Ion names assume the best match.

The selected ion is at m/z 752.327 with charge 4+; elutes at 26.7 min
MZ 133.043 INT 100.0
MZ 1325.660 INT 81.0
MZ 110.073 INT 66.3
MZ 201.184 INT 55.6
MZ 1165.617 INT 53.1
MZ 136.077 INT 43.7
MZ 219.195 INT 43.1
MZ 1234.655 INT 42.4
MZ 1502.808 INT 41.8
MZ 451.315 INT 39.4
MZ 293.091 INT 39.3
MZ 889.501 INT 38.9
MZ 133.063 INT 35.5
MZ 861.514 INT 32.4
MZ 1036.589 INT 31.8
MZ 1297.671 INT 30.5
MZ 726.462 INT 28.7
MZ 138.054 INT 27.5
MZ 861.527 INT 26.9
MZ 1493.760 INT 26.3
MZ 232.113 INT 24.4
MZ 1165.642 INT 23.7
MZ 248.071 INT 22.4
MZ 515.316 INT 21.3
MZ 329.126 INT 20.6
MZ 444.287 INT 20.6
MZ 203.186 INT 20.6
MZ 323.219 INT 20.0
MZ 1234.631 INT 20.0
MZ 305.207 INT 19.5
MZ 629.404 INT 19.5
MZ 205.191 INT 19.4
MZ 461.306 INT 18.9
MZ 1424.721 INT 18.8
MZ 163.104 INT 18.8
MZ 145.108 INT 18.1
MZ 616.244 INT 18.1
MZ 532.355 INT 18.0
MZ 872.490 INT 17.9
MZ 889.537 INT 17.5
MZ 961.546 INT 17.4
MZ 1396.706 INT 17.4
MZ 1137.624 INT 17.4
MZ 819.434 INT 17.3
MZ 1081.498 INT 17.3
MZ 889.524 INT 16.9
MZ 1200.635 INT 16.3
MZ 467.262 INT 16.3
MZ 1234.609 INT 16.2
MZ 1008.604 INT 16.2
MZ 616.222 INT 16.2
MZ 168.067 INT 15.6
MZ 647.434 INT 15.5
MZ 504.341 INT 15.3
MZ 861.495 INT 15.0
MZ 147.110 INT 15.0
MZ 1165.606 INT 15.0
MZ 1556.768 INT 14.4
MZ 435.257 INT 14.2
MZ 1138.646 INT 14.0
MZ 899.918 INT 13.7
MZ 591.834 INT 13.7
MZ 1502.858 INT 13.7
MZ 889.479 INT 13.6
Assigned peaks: {"133.06": "y1 +N", "293.09": "y2 +C[Carbamidomethyl]", "461.31": "b1 +[iTRAQ8plex]-R", "532.36": "b2 +A", "629.40": "b3 +P", "726.46": "b4 +P", "889.52": "b5 +Y", "1036.59": "b6 +F", "1165.64": "b7 +E", "1325.66": "b8 +C[Carbamidomethyl]", "1424.72": "b9 +V", "899.92": "b12^2 +C[Carbamidomethyl]VD", "1081.50": "b15^2 +TFD", "515.32": "b2-NH3", "872.49": "b5-NH3", "861.53": "a5", "1297.67": "a8", "329.13": "internal C[Carbamidomethyl]PA", "110.07": "imm. H", "133.04": "imm. C(cam)", "136.08": "imm. Y"}
Likeliest peptide: [iTRAQ8plex]-RAPPYFEC[Carbamidomethyl]VC[Carbamidomethyl]VDTFDHC[Carbamidomethyl]PASC[Carbamidomethyl]N
Assignment confidence: confident
Theoretical neutral mass: 3005.2872 Da
Matched intensity: 42%
Cleavages seen: 13 of 21
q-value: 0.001
Precursor neutral mass: 3005.279 Da

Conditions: Source species: Arachis hypogaea. Peptides were generated by digestion with trypsin. Note that the instrument was TripleTOF 5600.